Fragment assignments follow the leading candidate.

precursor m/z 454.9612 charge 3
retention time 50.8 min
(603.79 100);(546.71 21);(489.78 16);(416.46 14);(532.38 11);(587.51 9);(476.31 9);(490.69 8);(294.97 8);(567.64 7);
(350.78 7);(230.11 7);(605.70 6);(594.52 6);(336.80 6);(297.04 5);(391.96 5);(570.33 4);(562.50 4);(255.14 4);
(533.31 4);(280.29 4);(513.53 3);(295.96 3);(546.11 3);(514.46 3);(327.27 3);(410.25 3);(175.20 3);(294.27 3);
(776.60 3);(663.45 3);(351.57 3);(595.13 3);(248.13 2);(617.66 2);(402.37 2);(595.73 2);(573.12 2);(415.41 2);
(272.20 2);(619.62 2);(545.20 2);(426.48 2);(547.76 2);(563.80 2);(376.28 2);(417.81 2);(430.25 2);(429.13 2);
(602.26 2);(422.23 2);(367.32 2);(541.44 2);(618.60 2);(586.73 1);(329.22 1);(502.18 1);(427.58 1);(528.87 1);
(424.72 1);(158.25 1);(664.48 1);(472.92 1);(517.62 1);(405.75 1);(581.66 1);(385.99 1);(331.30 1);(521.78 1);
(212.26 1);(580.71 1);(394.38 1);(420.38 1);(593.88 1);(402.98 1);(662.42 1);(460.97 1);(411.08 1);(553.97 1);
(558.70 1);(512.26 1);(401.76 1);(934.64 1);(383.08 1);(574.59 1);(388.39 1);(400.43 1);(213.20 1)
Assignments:
- y1, 175.20
- y2, 272.20
- y4, 532.38
- y5, 663.45
- y6, 776.60
- b1, 587.51
- b1^2, 294.27
- b2^2, 350.78
- b3^2, 416.46
- b4^2, 489.78
- b5^2, 546.71
- b6^2, 595.13
- y2-17, 255.14
- y4+i, 533.31
- y5+i, 664.48
Best candidate: (+229.16)-K(+229.16)LMFLPR (prob. 0.99)
Formula: C59[13C]8H113N13[15N]2O12S | Calculated mass: 1361.8623 Da | Explained intensity: 27% | Backbone bonds with an ion: 6 of 6 | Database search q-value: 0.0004 | From protein: Rubredoxin-like domain-containing protein (PCAL00307_LOCUS6928, A0A7S3ZRQ4) | Taxon: Pelagomonas calceolata | Observed mass: 1361.862 Da

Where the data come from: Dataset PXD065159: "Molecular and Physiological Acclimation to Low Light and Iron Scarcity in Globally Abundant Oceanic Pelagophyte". Taxon: Pelagomonas calceolata. Sample conditions: strain: CCMP1756; material: cells; medium: Aquil synthetic seawater; mixed conditions: iron replete, deplete and resupply at high and low light, day and night, plus pooled reference; fraction: 9. Proteolysis was carried out with trypsin. The instrument was LTQ Orbitrap Velos, and the fragmentation method was CID. MS2 resolution: low (0.5 m/z tolerance).